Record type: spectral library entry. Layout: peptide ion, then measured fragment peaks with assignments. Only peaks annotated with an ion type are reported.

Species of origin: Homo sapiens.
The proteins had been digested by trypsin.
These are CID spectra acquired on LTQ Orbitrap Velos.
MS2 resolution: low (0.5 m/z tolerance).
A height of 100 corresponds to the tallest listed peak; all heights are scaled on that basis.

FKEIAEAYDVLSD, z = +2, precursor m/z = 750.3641
[
221.09 [21] (y2)
518.46 [19] (b4)
548.46 [16] (y5)
589.52 [34] (b5)
631.49 [20] (b11-18^2)
683.85 [20] (b12^2)
711.38 [43] (y6)
718.46 [82] (b6)
719.44 [45] (b6 iso1)
782.58 [27] (y7)
789.46 [49] (b7)
790.47 [16] (b7 iso1)
911.47 [36] (y8)
952.52 [73] (b8)
1067.65 [18] (b9)
1166.69 [100] (b10)
1167.81 [34] (b10 iso1)
1279.73 [53] (b11)
]
Match confidence: 0.99